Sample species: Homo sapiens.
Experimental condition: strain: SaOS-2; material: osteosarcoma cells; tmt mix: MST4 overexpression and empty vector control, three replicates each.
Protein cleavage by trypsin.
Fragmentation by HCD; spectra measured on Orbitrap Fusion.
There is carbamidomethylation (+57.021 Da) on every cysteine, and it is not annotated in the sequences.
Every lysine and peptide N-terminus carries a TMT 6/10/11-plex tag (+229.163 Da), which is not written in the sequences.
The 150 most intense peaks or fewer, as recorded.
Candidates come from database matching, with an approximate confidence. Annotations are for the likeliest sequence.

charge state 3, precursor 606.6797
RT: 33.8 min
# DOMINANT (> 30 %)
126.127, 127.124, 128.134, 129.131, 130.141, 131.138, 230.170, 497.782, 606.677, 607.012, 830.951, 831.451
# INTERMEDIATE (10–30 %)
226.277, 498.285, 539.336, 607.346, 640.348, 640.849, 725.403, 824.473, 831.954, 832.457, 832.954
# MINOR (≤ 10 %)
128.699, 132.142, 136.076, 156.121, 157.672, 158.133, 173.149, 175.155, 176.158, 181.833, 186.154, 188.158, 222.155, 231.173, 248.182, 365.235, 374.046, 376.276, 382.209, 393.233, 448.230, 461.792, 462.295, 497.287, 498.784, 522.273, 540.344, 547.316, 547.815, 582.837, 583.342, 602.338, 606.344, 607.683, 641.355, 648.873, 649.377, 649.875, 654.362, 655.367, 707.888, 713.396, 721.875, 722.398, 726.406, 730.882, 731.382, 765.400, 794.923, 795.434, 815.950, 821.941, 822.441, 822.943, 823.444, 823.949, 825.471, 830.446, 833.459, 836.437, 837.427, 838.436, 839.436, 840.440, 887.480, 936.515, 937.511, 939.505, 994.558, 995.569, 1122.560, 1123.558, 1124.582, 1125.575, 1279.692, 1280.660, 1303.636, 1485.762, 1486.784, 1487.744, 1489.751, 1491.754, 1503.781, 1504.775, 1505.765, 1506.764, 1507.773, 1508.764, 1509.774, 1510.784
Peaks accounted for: 376.28 y1, 539.34 y2, 654.36 y3, 725.40 y4, 824.47 y5, 939.51 y6, 648.87 y7++, 713.40 y8++, 393.23 b1, 522.27 b2, 994.56 b4, 497.78 b4++, 547.32 b5++, 582.84 b6++, 1279.69 b7, 640.35 b7++, 721.88 b8++, 365.24 a1, 606.68 precursor+++, 136.08 immonium Y, 230.17 whole tag, 126.13 reporter, 127.12 reporter, 128.13 reporter, 129.13 reporter, 130.14 reporter, 131.14 reporter, 132.14 reporter isotope, 231.17 whole tag isotope, 498.29 b4++ isotope, 498.78 b4++ 2nd isotope, 540.34 y2 isotope, 547.82 b5++ isotope, 583.34 b6++ isotope, 607.01 precursor+++ isotope, 607.35 precursor+++ 2nd isotope, 607.68 precursor+++ 3rd isotope, 640.85 b7++ isotope, 641.36 b7++ 2nd isotope, 649.38 y7++ isotope, 649.88 y7++ 2nd isotope, 655.37 y3 isotope, 726.41 y4 isotope, 825.47 y5 isotope, 995.57 b4 isotope
Best candidate: YEKDVADYK (very strong)
PTMs: only the fixed ones
Precursor mass error: -0.4 ppm
Intensity explained: 72%
Bond coverage: 8 of 8
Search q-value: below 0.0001
Protein match: High mobility group protein B3 (HMGB3, O15347)
Residues: 153-161
Taxon: Homo sapiens
Precursor neutral mass: 1817.017 Da
Order not fixed by the main ion series: none